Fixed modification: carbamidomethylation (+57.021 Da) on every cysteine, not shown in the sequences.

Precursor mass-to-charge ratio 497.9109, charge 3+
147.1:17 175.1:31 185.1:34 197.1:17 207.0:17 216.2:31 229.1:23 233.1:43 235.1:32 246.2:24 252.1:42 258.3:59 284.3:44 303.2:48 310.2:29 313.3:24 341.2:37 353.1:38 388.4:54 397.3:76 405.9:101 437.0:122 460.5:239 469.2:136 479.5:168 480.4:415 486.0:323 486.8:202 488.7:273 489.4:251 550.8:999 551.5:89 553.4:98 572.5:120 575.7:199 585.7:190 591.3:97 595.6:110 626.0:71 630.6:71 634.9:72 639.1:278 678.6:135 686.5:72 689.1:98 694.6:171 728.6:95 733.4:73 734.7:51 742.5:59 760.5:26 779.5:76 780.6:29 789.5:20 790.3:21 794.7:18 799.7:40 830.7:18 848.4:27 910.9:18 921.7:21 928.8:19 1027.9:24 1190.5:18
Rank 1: NTSHIEYQTDKR 85%; none of these 15%
Modifications: none | Formula: C62H98N20O23 | Mass error: -0.3 ppm | Intensity explained: 10% | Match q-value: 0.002 | Observed mass: 1490.711 Da
Peak identities:
- 175.1: y(1)
- 216.2: b(2)
- 405.9: y(6)^2
- 553.4: b(5)
- 595.6: y(9)^2 or b(10)^2
- 639.1: y(10)^2

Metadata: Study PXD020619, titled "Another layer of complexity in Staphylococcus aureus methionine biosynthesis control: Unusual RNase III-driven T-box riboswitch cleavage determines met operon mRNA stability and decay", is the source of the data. The biological material was derived from Staphylococcus aureus subsp. aureus str. Newman. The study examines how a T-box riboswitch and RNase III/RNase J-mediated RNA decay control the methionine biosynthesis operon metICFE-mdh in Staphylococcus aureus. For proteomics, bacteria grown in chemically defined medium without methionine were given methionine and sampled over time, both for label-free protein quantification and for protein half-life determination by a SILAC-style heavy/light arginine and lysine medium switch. Sample details: strain: Newman; material: cells; medium: chemically defined medium without methionine; treatment: methionine addition after methionine deprivation; dose: 10 mM methionine. Peptides were produced with trypsin as the protease. Fragment m/z values are accurate only to about 0.5.